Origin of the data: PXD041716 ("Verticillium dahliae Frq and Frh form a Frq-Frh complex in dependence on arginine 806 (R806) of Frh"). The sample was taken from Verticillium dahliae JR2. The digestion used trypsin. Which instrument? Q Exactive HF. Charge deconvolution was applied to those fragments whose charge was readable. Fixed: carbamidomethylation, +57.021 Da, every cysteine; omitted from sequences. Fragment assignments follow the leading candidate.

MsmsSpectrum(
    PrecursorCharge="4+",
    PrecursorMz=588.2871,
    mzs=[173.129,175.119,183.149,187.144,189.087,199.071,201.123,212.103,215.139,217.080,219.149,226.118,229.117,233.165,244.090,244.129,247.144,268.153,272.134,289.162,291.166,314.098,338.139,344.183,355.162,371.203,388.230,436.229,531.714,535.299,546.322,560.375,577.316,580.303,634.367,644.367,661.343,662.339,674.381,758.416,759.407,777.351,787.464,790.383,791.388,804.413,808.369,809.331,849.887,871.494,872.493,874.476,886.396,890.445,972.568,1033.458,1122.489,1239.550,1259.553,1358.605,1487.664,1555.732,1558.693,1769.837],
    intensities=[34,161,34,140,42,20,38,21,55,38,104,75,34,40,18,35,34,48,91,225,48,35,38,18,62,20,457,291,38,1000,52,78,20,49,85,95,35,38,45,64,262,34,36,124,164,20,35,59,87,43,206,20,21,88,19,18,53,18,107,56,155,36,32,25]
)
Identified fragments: 535.299 [y4], 388.230 [y3], 289.162 [y2], 175.119 [y1], 1487.664 [b13], 1259.553 [b11], 219.149 [internal-VF-CO], 272.134 [y2-NH3], 849.887 [b16-H2O^2+], 634.367 [y5], 809.331 [b7], 1122.489 [b10], 268.153 [y4^2+], 189.087 [a2], 201.123 [internal-TV], 217.080 [b2], 808.369 [b15^2+], 314.098 [b3-H2O], 244.129 [internal-DK], 229.117 [internal-VE], 173.129 [internal-TV-CO], 247.144 [internal-VF], 1558.693 [b14], 371.203 [y3-NH3], 199.071 [b2-H2O]
Possible identities: {"DTDKGYELAEHVEAGTVFVNR": 0.99}
Mods: none
Chemical formula: C102H156N28O36
Theoretical neutral mass: 2349.1237 Da
Matched intensity: 54%
Cleavages seen: 12 of 20
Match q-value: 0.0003
Neutral mass: 2349.119 Da
Order taken from the database: D1-T2, D3-E7, L8-E10, V12-E13